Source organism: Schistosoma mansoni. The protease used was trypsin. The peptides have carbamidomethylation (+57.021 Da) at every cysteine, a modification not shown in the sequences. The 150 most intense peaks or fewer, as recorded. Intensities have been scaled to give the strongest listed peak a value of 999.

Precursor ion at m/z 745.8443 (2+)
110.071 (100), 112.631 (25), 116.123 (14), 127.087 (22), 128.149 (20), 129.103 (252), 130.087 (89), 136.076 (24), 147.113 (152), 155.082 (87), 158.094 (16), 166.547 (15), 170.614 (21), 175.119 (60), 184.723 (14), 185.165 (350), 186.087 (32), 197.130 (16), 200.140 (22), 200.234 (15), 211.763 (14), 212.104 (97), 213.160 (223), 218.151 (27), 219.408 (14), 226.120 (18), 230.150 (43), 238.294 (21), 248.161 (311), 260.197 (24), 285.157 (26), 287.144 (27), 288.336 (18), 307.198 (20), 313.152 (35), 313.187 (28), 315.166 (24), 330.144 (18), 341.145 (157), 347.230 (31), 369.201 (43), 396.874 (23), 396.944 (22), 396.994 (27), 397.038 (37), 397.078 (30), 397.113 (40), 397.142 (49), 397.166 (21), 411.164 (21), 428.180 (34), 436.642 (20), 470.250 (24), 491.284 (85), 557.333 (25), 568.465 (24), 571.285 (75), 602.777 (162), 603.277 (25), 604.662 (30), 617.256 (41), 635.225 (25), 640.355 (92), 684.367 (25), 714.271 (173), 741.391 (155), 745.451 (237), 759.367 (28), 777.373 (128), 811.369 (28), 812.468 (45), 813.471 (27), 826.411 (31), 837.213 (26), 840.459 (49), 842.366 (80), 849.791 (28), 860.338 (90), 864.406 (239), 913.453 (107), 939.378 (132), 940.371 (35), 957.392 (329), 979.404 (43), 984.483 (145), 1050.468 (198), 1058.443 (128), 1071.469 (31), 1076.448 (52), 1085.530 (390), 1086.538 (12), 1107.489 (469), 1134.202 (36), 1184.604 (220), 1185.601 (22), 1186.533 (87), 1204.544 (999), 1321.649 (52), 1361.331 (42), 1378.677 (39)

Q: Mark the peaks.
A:
129.103	y1-H2O
130.087	y1-NH3
147.113	y1
212.104	internal PGG
230.150	y2-H2O
248.161	y2
287.144	b2
341.145	internal PGGE
428.180	internal PGGES
491.284	y4
602.777	y12++
603.277	y12++ iso1
759.367	y7-H2O
777.373	y7
864.406	y8
1050.468	y10
1107.489	y11
1186.533	y12-H2O
1204.544	y12

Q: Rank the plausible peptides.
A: (+42.01)-MIPGGESGNDKDTK, 99%
Looks chimeric with: VLVGQEETGHVTASGEGLTHGR, charge 3, m/z 745.38; its peaks: y1 175.119, b2 213.160, y3 369.201, y4 470.250, y6 640.355, y8 826.411, y9 913.453, y10 984.483, y11 1085.530, y12 1184.604, y14 1378.677